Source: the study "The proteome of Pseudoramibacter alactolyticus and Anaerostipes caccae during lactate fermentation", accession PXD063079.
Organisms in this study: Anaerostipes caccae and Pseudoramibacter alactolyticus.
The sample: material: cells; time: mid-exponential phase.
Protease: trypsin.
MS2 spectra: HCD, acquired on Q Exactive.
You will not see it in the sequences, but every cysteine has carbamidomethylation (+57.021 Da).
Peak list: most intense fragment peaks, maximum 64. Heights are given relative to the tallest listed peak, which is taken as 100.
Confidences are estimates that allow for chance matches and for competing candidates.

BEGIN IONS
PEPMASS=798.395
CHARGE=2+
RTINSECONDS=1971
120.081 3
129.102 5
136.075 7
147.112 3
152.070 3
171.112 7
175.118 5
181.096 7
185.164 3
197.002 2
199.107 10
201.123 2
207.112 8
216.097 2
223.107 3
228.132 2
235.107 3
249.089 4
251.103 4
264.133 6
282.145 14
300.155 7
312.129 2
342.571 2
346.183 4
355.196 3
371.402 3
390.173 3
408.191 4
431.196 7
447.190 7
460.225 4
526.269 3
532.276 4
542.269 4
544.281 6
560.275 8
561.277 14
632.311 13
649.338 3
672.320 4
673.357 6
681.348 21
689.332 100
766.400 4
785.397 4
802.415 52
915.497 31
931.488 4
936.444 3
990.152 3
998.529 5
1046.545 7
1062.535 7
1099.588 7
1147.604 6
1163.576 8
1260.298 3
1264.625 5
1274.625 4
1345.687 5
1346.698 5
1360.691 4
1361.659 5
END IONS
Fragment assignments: 136.075 immonium Y, 171.112 internal-IG, 175.118 y1+, 181.096 internal-PT-H2O, 199.107 internal-PT, 207.112 a2+, 216.097 internal-TN, 235.107 b2+, 249.089 internal-TM(ox), 282.145 internal-PTT-H2O, 300.155 internal-PTT, 346.183 y3+, 447.190 internal-PTTM(ox), 460.225 y4+, 560.275 internal-PTTM(ox)L, 561.277 y5+, 632.311 y6+, 673.357 internal-PTTM(ox)LI, 681.348 y13++, 689.332 y7+, 766.400 p-CH4SO++, 802.415 y8+, 915.497 y9+, 998.529 y10-CH4SO+, 1062.535 y10+, 1099.588 y11-CH4SO+, 1163.576 y11+, 1264.625 y12+
Putative peptide: YAPTTM(ox)LIGATNNGR (0.99)
Modifications: oxidation on M6
Elemental formula: C67H110N20O23S
Calculated mass: 1594.7773 Da
Organism: Pseudoramibacter alactolyticus
Observed mass: 1594.775 Da
Stretches of unproven order: Y1-A2, N13-G14